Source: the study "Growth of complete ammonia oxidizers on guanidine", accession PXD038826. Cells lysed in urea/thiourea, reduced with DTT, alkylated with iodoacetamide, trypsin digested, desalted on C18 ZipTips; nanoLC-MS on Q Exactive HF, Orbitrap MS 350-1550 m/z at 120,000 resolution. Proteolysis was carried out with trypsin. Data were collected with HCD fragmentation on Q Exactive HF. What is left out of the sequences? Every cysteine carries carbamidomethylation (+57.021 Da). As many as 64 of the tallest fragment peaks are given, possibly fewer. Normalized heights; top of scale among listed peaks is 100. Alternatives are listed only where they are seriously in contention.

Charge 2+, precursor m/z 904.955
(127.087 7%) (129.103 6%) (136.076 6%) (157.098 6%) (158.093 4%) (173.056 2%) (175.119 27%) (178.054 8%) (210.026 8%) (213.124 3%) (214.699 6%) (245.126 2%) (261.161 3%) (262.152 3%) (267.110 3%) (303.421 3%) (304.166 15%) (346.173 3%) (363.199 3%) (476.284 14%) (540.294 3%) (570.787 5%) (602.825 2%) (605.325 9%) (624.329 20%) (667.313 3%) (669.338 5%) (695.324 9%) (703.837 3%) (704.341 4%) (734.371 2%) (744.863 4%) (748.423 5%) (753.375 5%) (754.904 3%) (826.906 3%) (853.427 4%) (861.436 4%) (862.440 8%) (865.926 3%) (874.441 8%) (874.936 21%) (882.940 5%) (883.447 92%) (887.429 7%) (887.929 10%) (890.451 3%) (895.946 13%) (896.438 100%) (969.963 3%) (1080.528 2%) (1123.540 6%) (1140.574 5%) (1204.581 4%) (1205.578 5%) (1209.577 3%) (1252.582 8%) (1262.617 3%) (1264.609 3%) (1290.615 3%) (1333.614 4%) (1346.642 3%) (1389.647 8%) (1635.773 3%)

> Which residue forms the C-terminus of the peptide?
R = arginine.

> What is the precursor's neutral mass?
Mass (neutral) 1807.895 Da, computed as (m/z − 1.00728) × 2.

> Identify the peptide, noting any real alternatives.
(carb)-LFVHESRYEELTSR
Match confidence: 85%
Close rivals: something else (15%)

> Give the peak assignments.
129.103 (a1+), 136.076 (imm Y), 157.098 (b1+), 158.093 (y1-NH3+), 175.119 (y1+), 245.126 (y2-NH3+), 262.152 (y2+), 267.110 (internal HE), 304.166 (b2+), 346.173 (y3-NH3+), 363.199 (y3+), 476.284 (y4+), 540.294 (b4+), 570.787 (y9++), 605.325 (y5+), 667.313 (b10++), 669.338 (b5+), 695.324 (y11-NH3++), 703.837 (y11++), 704.341 (y11++ 13C), 734.371 (y6+), 744.863 (y12-NH3++), 753.375 (y12++), 826.906 (y13++), 895.946 (parent-H2O++), 896.438 (parent-NH3++), 1123.540 (y9-NH3+), 1140.574 (y9+), 1204.581 (b9+), 1205.578 (b9+ 13C), 1252.582 (y10-NH3+), 1333.614 (b10+), 1389.647 (y11-NH3+), 1635.773 (y13-NH3+)

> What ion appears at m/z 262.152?
m/z 262.152, ion y2+, the last 2 residues (SR), charge 1+.

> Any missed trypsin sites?
Cleavage was missed after R7, for a total of 1.

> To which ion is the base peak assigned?
You are looking at parent-NH3++ at m/z 896.438, which corresponds to the whole peptide after loss of ammonia.